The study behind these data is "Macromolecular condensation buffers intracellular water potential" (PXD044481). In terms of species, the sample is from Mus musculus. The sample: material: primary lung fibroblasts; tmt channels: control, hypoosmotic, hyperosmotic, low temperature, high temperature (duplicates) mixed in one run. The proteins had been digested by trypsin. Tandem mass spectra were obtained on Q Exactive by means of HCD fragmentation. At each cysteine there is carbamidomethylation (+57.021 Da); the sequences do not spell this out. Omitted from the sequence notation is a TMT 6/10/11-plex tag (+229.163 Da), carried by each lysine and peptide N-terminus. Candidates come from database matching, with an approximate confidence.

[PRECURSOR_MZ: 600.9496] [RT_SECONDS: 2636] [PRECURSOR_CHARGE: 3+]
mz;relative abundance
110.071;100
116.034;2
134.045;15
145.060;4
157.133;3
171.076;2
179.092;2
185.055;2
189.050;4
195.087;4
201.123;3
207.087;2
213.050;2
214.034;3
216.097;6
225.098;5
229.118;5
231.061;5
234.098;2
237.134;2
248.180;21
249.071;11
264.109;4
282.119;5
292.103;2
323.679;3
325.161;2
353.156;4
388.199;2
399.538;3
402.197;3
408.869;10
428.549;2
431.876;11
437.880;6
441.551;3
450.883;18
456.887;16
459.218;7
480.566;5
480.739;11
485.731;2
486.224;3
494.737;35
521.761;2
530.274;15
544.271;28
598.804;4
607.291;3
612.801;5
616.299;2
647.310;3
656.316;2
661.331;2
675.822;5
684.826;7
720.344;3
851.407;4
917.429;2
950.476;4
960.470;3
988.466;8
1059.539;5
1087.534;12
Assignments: 134.045 is y1 +D, 249.071 is y2 +D, 402.197 is b5++, 917.429 is b6 +N, 459.218 is b6++, 988.466 is b7 +A, 494.737 is b7++, 1087.534 is b8 +V, 544.271 is b8++, 612.801 is b9++ +H, 656.316 is b10++ +S, 684.826 is b11++ +G, 720.344 is b12++ +A, 116.034 is y1-H2O, 231.061 is y2-H2O, 485.731 is b7-H2O++, 486.224 is b7-NH3++, 647.310 is b10-H2O++, 675.822 is b11-H2O++, 960.470 is a7, 1059.539 is a8, 145.060 is int(GS), 201.123 is int(LD-CO), 207.087 is int(HS-H2O), 216.097 is int(SGA), 225.098 is int(HS), 229.118 is int(LD), 237.134 is int(VH), 264.109 is int(HSG-H2O), 282.119 is int(HSG), 353.156 is int(HSGA), 110.071 is H immonium
Candidate peptides:
  HGSYENAVHSGALDD 0.99
Matched intensity: 64%
Backbone bonds with an ion: 10 of 14
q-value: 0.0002
Measured neutral mass: 1799.827 Da
Residues the ladder does not order: H1-E5